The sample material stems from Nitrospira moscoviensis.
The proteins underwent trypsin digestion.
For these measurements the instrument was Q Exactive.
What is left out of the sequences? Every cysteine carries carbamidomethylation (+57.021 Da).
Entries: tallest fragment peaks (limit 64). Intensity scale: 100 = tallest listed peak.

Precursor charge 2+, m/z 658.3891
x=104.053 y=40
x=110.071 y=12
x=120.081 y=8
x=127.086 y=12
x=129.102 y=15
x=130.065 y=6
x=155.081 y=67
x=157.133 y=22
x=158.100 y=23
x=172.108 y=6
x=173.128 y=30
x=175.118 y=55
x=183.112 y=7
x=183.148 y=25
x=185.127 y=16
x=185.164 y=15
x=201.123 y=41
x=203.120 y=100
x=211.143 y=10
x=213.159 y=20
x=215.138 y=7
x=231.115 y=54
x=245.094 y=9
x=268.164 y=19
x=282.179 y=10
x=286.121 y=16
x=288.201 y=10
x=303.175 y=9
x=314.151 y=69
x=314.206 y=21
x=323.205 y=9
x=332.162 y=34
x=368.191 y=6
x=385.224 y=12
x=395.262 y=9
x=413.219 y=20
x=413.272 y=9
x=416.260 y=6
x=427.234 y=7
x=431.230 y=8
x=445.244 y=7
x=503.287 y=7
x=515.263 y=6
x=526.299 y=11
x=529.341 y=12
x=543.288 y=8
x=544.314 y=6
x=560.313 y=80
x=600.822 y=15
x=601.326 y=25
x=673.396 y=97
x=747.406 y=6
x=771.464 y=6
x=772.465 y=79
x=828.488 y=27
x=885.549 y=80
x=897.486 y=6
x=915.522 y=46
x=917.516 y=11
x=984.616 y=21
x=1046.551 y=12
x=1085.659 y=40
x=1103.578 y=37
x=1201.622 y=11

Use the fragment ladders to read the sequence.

With m/z 658.3891 and charge 2+, the precursor has a neutral mass of 1314.764 Da.

Beginning at water plus a proton (19.018), read the y ions from the C-terminus:
y1 175.118: +156.100 = R
y2 288.201: +113.083 = L/I
y4 503.287: +215.086 = a gap (could be N + T, or Q + S, in either order)
y5 560.313: +57.026 = G
y6 673.396: +113.083 = L/I
y7 772.465: +99.069 = V
y8 885.549: +113.084 = L/I
y9 984.616: +99.067 = V
y10 1085.659: +101.043 = T
Step from the final y ion to the whole peptide (MH+): 230.11 = a gap (could be M + V, in either order)

b series, N-terminal residue first, counted from a proton (1.007):
b2 231.115: +230.108 = a gap (could be E + T, or M + V, in either order)
b3 332.162: +101.047 = T
b4 431.230: +99.068 = V
b5 544.314: +113.084 = L/I

Combined: <gap 230.108>TVLVLG<gap 215.086>LR. These steps give only the mass of each gap. L = Leu or Ile.

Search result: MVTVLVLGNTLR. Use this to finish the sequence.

230.108: MV, 230.109 by calculation
215.086: NT, 215.091 by calculation
Its calculated mass is 1314.769 Da, and the precursor gives 1314.764.

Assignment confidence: secure, 99%
Ions assigned: 175.118 y1 | 288.201 y2 | 503.287 y4 | 560.313 y5 | 673.396 y6 | 772.465 y7 | 885.549 y8 | 984.616 y9 | 1085.659 y10 | 231.115 b2 | 332.162 b3 | 431.230 b4 | 544.314 b5 | 543.288 y5-NH3 | 314.151 b3-H2O | 413.219 b4-H2O | 526.299 b5-H2O | 203.120 a2 | 173.128 int. VT-CO | 183.112 int. VT-H2O | 185.164 int. VL-CO | 201.123 int. VT | 213.159 int. VL | 215.138 int. TL | 314.206 int. TVL | 413.272 int. VTVL | 104.053 imm M
Another precursor seems to contribute: LPGMSGIELLQR [z=2] - 211.143 b2 | 268.164 b3 | 303.175 y2 | 416.260 y3 | 529.341 y4 | 771.464 y6 | 828.488 y7 | 915.522 y8 | 1103.578 y10